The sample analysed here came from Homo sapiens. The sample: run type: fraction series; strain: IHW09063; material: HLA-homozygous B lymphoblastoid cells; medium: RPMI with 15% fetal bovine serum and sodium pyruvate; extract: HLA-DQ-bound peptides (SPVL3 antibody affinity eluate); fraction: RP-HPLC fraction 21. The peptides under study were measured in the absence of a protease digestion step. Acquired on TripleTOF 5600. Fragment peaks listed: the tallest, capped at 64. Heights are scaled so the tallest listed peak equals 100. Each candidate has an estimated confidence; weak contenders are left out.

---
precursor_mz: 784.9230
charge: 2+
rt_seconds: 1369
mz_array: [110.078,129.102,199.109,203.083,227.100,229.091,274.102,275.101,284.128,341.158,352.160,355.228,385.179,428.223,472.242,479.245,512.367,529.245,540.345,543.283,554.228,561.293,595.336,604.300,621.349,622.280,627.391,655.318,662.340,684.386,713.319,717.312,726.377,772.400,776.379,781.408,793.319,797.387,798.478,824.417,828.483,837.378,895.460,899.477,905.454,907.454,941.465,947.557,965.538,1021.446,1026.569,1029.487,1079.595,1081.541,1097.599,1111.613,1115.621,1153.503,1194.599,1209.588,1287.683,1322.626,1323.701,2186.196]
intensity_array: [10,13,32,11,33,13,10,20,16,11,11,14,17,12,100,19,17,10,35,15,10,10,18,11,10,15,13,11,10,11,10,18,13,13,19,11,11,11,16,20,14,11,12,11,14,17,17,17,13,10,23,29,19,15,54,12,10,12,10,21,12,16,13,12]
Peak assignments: 472.242 is y5; 543.283 is y6 +A; 1029.487 is y11; 540.345 is b5; 627.391 is b6 +S; 684.386 is b7 +G; 798.478 is b8 +N; 1026.569 is b10 +LD; 1097.599 is b11 +A; 1323.701 is b13 +PE; 662.340 is b13²⁺; 781.408 is b8-NH3; 1079.595 is b11-H2O; 776.379 is precursor-NH3²⁺; 284.128 is internal DAP
Assignment: GKQLISGNLDAPEGGL - 90%
Monoisotopic mass: 1567.8206 Da | Error: +6.9 ppm | Intensity explained: 36% | Bonds covered: 7 of 15 | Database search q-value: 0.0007 | Species: Homo sapiens | Precursor neutral mass: 1567.831 Da | Order not shown by the fragments: G1-I5, L9-D10, P12-E13, G14-L16